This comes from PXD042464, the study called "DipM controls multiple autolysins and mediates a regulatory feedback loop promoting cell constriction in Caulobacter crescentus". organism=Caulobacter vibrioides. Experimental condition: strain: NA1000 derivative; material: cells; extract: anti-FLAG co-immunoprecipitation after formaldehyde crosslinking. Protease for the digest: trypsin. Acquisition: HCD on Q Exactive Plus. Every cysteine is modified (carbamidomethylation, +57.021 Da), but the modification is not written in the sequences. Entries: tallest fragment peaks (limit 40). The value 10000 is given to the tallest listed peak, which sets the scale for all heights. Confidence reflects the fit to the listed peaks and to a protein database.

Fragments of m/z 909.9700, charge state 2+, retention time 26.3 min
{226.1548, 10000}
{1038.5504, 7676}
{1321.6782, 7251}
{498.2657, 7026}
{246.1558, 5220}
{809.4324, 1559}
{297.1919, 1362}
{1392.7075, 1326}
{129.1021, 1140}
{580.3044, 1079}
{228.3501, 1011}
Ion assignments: [(246.1558, "y2"), (1038.5504, "y10"), (1321.6782, "y13"), (1392.7075, "y14"), (809.4324, "y16(2+)"), (498.2657, "b5"), (226.1548, "internal PK"), (297.1919, "internal PKA"), (580.3044, "internal PKAPAD")]
Peptide matches:
#1 SNPKAPADPVEAPAIDAR [probable, 90%]
Mods: none
Calculated mass: 1817.9272 Da
Precursor mass error: -0.9 ppm
Bonds covered: 5 of 17
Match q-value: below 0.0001
Protein match: Biotin carboxyl carrier protein of acetyl-CoA carboxylase (CCNA_01960, A0A0H3C9I8)
Residues: 2-19
Neutral mass: 1817.925 Da
Stretches of unproven order: S1-N2, P3-K4, P6-D8, P9-D16, A17-R18